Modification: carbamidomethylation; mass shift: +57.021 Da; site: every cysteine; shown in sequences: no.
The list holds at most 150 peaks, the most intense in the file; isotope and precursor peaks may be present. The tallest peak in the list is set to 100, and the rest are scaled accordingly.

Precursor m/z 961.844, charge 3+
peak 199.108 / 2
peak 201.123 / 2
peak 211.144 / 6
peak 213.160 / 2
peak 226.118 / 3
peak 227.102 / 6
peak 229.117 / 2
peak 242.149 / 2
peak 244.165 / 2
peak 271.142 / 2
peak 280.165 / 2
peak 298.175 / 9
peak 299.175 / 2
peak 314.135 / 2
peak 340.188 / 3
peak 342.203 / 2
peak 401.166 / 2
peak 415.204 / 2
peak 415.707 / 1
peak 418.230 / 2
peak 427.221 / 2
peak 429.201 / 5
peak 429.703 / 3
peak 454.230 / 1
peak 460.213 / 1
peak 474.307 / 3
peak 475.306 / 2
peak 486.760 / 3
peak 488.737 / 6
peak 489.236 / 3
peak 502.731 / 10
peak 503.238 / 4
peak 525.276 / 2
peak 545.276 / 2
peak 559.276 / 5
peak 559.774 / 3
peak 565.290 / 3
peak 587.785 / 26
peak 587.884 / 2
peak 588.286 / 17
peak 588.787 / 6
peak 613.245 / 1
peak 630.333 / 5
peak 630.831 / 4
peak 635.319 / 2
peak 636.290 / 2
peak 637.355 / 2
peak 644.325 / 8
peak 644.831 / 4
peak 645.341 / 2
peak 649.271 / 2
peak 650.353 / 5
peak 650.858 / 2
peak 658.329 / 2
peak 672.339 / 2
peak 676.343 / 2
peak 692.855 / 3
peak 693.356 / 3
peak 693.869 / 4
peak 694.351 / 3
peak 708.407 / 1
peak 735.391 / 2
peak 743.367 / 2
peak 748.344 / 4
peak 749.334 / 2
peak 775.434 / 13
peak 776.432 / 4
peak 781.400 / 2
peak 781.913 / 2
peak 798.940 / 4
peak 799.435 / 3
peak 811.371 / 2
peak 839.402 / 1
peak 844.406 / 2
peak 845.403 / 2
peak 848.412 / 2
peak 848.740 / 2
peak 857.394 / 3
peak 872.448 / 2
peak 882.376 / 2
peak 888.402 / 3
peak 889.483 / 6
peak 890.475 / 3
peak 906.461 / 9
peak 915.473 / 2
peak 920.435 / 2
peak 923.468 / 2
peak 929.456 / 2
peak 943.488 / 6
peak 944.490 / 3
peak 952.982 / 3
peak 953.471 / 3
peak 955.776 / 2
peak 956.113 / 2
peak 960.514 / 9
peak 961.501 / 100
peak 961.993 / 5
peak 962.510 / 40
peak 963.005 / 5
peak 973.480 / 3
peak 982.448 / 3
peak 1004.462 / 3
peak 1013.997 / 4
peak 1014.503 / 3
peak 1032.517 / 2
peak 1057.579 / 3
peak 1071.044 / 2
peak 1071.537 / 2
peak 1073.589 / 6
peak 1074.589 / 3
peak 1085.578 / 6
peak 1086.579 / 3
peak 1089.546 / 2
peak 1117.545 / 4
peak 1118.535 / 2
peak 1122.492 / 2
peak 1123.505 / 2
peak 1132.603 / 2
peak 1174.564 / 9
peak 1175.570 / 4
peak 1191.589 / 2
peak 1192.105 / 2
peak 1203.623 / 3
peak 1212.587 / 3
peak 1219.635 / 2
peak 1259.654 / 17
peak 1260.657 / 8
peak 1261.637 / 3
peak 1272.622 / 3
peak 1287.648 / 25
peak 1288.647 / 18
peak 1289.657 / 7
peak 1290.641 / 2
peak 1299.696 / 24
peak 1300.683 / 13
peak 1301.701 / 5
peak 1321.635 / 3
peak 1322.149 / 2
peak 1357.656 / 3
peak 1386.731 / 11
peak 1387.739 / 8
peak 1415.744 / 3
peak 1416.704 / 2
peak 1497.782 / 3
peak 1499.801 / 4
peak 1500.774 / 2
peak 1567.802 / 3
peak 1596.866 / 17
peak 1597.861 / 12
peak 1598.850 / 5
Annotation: 418.230 = y4 | 565.290 = y5 +F | 775.434 = y7 +PI | 889.483 = y8 +N | 1073.589 = y10 +IA | 1299.696 = y12 +PE | 650.353 = y12²⁺ | 1386.731 = y13 +S | 693.869 = y13²⁺ | 1499.801 = y14 +I | 1596.866 = y15 +P | 798.940 = y15²⁺ | 460.213 = b4 | 857.394 = b7 +PHY | 429.201 = b7²⁺ | 1004.462 = b8 +F | 502.731 = b8²⁺ | 1117.545 = b9 +I | 559.276 = b9²⁺ | 1174.564 = b10 +G | 587.785 = b10²⁺ | 1287.648 = b11 +I | 644.325 = b11²⁺ | 692.855 = b12²⁺ +P | 1497.782 = b13 +I | 201.123 = y2-NH3 | 872.448 = y8-NH3 | 943.488 = y9-NH3 | 635.319 = b11-H2O²⁺ | 1567.802 = b14-NH3 | 1089.546 = a9 | 1259.654 = a11 | 199.108 = int PE-CO | 211.144 = int IP | 227.102 = int PE | 280.165 = int PIS-H2O | 298.175 = int PIS | 314.135 = int SPE | 340.188 = int PEI | 427.221 = int ISPE | 637.355 = int PISPEI | 299.175 = int PIS isotope | 429.703 = b7²⁺ isotope | 559.774 = b9²⁺ isotope | 588.286 = b10²⁺ isotope | 588.787 = b10²⁺ 2nd isotope | 644.831 = b11²⁺ isotope | 650.858 = y12²⁺ isotope | 693.356 = b12²⁺ isotope | 776.432 = y7 isotope | 799.435 = y15²⁺ isotope | 944.490 = y9-NH3 isotope | 1074.589 = y10 isotope | 1175.570 = b10 isotope | 1260.657 = a11 isotope | 1288.647 = b11 isotope | 1289.657 = b11 2nd isotope | 1387.739 = y13 isotope | 1597.861 = y15 isotope | 1598.850 = y15 2nd isotope
Candidate: SDTRPHYFIGIPISPEIANPIFEAAK (confident)
Modified residues: none | Elemental formula: C134H203N33O38 | Cleavages seen: 14 of 25 | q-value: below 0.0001 | From protein: RNA 2',3'-cyclic phosphodiesterase (BATR1942_12785, A0ABN3ZGZ5)

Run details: Sample: Bacillus atrophaeus ATCC 9372. Experimental condition: strain: ATCC 9372; material: spores; extract: SDS-PAGE single band, trypsin digest. Proteins were digested with trypsin. Instrument = Q Exactive HF.